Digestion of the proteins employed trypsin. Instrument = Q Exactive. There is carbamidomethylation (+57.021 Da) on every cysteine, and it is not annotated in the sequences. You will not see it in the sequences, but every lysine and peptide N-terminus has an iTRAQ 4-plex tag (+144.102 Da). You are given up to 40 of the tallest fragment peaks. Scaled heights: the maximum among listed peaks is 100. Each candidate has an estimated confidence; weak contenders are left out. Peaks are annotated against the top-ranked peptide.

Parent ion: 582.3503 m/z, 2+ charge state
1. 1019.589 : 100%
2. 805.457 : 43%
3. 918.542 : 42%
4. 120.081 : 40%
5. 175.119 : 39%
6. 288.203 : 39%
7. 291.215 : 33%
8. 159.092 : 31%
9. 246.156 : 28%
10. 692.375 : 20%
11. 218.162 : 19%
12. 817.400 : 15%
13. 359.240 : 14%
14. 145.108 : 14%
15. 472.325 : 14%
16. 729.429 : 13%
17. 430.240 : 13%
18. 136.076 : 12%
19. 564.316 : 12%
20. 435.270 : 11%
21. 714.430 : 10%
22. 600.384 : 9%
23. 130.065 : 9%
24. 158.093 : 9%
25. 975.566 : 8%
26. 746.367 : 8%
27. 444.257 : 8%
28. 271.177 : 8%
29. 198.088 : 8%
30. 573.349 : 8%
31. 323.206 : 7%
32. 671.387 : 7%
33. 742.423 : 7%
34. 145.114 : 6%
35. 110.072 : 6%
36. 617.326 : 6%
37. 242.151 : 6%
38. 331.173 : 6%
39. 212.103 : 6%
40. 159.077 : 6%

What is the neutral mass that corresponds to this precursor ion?
With 1.00728 as the proton mass, (m/z − 1.00728) × 2 = 1162.686 Da.

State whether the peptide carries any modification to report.
Nope.

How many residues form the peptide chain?
Peptide length = 8 residues.

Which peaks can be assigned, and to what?
175.12,y1
288.20,y2
435.27,y3
564.32,y4
692.38,y5
805.46,y6
918.54,y7
246.16,b1
359.24,b2
472.33,b3
600.38,b4
729.43,b5
158.09,y1-NH3
271.18,y2-NH3
218.16,a1
573.35,p-H2O 2+
242.15,int LQ
120.08,imm F
145.11,intact tag

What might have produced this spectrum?
TILQEFIR
Probability: 0.99

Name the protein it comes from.
Chloride anion exchanger (Slc26a3, Q9WVC8), residues 662 to 669.